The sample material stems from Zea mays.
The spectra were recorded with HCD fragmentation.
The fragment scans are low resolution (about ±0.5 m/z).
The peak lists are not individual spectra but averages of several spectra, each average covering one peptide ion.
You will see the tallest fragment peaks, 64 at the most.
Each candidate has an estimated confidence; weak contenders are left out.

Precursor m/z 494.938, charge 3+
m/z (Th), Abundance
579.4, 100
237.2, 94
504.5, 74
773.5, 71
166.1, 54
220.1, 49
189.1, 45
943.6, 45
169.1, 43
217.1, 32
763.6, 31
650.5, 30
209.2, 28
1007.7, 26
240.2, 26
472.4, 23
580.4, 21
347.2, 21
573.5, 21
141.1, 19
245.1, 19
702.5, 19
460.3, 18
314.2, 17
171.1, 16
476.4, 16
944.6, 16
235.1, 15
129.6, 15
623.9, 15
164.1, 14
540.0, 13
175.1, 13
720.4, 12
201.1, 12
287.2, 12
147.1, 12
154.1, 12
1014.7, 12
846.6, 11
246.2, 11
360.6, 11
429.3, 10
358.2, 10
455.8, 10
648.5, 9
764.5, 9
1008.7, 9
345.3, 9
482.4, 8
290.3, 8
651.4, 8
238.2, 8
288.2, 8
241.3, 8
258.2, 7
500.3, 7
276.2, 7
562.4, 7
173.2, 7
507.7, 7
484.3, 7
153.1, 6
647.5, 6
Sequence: VHPAAPM[Oxidation]LAPHVAR (99%)
PTMs: oxidation on M7 | Formula: C66H107N21O16S | Calculated mass: 1481.7925 Da | Backbone bonds with an ion: 10 of 13 | Order not fixed by the main ion series: V1-H2, P3-A4, V12-A13
Identified fragments: {"175.1": "y1", "345.3": "y3", "173.2": "y3²⁺", "482.4": "y4", "579.4": "y5", "290.3": "y5²⁺", "650.5": "y6", "763.6": "y7", "455.8": "y8²⁺", "1007.7": "y9", "504.5": "y9²⁺", "540.0": "y10²⁺", "623.9": "y12²⁺", "237.2": "b2", "476.4": "b5", "573.5": "b6", "287.2": "b6²⁺", "720.4": "b7", "562.4": "y5-NH3", "209.2": "a2", "360.6": "y10³⁺ or b7²⁺", "580.4": "y5 13C", "651.4": "y6 13C", "764.5": "y7 13C", "1008.7": "y9 13C"}